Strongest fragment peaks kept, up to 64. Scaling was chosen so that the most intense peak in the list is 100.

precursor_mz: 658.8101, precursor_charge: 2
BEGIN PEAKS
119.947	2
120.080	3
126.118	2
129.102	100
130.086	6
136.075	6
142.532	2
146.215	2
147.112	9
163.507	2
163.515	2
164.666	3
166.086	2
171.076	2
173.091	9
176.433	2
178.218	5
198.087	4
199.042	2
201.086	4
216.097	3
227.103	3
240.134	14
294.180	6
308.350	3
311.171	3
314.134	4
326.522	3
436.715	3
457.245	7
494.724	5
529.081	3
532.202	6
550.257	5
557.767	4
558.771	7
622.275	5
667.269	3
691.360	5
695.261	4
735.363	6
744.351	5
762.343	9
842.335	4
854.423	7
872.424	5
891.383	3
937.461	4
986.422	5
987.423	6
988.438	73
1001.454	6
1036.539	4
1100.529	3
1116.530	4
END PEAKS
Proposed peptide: AEKPESW[Dioxidation]YFK
Posterior probability: 0.90
Mods: dioxidation on W7; Chemical formula: C62H85N13O19; Calculated monoisotopic mass: 1315.6085 Da; Mass error: -2.1 ppm; Bonds covered: 7 of 9; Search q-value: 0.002
Matched peaks: 129.102 -> y1-H2O, 988.438 -> y7, 173.091 -> a2, 147.112 -> y1, 762.343 -> y5, 558.771 -> y8++, 457.245 -> y3, 532.202 -> internal PESW[Dioxidation], 130.086 -> y1-NH3, 136.075 -> immonium Y, 294.180 -> y2, 494.724 -> y7++, 550.257 -> y8-NH3++, 842.335 -> internal PESW[Dioxidation]YF, 201.086 -> b2, 314.134 -> internal PES, 695.261 -> internal PESW[Dioxidation]Y, 1116.530 -> y8, 891.383 -> y6, 311.171 -> b3-H2O, 120.080 -> immonium F

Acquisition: Organism of origin: Flavobacterium johnsoniae UW101. Protein cleavage by trypsin. Recorded on Orbitrap Fusion Lumos.